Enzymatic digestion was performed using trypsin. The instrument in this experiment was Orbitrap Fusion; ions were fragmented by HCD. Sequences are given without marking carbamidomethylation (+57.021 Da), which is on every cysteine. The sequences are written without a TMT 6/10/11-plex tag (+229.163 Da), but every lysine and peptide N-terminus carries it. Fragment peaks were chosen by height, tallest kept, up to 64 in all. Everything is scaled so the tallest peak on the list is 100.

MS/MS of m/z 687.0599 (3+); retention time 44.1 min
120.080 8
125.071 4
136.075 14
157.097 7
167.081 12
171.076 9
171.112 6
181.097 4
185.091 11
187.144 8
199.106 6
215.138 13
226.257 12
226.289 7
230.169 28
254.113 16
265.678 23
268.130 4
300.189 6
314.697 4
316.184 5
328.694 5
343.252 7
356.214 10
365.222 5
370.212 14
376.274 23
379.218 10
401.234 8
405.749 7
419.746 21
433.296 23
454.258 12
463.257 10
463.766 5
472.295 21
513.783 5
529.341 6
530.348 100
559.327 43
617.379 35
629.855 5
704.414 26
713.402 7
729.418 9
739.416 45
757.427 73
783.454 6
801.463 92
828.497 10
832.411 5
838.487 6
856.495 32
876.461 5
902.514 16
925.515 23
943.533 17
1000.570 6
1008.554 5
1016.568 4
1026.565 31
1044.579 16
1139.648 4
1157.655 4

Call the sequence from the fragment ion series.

Precursor m/z 687.0599, charge 3+, neutral mass 2058.158 Da.

Starting from water plus a proton (19.018), the y series reads from the C-terminus:
y1 376.274: +357.256 = K(+229.16)
y2 433.296: +57.022 = G
y3 530.348: +97.052 = P
y4 617.379: +87.031 = S
y5 704.414: +87.035 = S
y6 801.463: +97.049 = P
y7 902.514: +101.051 = T
From the final y ion to the full peptide (MH+): 1156.65 = a gap of unknown composition

The b series goes from the N-terminus, and its starting value is a proton (1.007):
b1 343.252: +342.245 = L/I with the terminal +229.16
b2 472.295: +129.043 = E
b3 559.327: +87.032 = S
b5 757.427: +198.100 = a gap that could be P + T
b6 856.495: +99.068 = V
b7 943.533: +87.038 = S
b8 1044.579: +101.046 = T
b9 1157.655: +113.076 = L/I

What the steps support is LES<gap 198.100>VSTLTPSSPGK; they leave the rest open. I and L are not distinguished.

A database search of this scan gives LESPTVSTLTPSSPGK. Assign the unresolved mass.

198.100 Da is PT, whose residues add up to 198.100.
Its calculated mass is 2058.161 Da, and the precursor gives 2058.158.

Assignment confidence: very high
Peak assignments:
ion	m/z
internal SP-CO	157.10
internal SP-H2O	167.08
internal PT-CO	171.11
internal PT-H2O	181.10
internal SP	185.09
internal TL-CO	187.14
internal PT	199.11
internal TL	215.14
whole tag	230.17
y3 2+	265.68
y4-H2O 2+	300.19
internal TLT	316.18
b1	343.25
y1	376.27
y6 2+	401.23
y2	433.30
b2	472.30
y3	530.35
b3	559.33
y4	617.38
y5	704.41
b5-H2O	739.42
b5	757.43
y6-H2O	783.45
y6	801.46
a6	828.50
b6-H2O	838.49
b6	856.50
y7	902.51
b7-H2O	925.52
b7	943.53
b8-H2O	1026.57
b8	1044.58
b9-H2O	1139.65
b9	1157.66